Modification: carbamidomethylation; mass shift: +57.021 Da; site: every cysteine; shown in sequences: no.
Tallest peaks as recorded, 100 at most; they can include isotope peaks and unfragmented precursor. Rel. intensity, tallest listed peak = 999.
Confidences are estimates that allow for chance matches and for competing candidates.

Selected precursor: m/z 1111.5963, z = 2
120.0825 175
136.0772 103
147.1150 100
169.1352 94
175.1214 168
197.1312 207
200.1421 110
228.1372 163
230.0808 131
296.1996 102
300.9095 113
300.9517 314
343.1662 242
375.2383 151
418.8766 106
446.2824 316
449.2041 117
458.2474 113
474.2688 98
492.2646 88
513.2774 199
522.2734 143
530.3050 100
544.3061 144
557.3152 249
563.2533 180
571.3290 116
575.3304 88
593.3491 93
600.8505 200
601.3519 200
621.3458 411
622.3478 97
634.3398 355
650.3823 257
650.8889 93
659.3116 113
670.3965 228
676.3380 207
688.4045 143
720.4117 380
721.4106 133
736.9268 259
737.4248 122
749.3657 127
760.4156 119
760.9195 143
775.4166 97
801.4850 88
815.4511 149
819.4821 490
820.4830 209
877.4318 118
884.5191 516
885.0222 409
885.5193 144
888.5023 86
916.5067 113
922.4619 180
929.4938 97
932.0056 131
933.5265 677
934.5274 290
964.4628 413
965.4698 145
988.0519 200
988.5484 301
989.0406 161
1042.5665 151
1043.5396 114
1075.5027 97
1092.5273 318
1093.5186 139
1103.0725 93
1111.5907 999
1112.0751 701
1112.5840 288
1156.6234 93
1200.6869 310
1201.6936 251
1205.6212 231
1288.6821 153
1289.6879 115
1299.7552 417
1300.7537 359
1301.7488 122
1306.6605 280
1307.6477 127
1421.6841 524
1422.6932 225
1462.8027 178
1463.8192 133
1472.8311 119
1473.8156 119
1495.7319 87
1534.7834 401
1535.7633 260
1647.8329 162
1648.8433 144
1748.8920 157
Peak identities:
mz,ion
175.1214,y1 +R
375.2383,y3 +SL
446.2824,y4 +A
634.3398,y6 +GM
749.3657,y7 +D
877.4318,y8 +Q
964.4628,y9 +S
1092.5273,y10 +Q
1205.6212,y11 +L
1306.6605,y12 +T
1421.6841,y13 +D
1534.7834,y14 +L
1647.8329,y15 +L
1748.8920,y16 +T
474.2688,b5
575.3304,b6 +T
688.4045,b7 +L
801.4850,b8 +L
916.5067,b9 +D
1473.8156,b14
1075.5027,y10-NH3
557.3152,b6-H2O
670.3965,b7-H2O
1111.5907,precursor++
228.1372,GGL internal
120.0825,immonium F
965.4698,y9 isotope
1422.6932,y13 isotope
1648.8433,y15 isotope
Leading candidate: VFGGLTLLDTLQSQDGMASLR, 0.99
Modified residues: none | Formula: C96H160N26O32S | Calculated mass: 2221.1413 Da | Error: +16.5 ppm | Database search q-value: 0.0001 | Measured neutral mass: 2221.178 Da | Order not shown by the fragments: V1-L5, G16-M17, S19-L20

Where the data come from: Recorded for this sample: material: bacterial cells; medium: meat simulation medium; time: exponential growth phase. Proteins were cut into peptides with trypsin. Note that the data were acquired on Q Exactive HF-X with HCD fragmentation.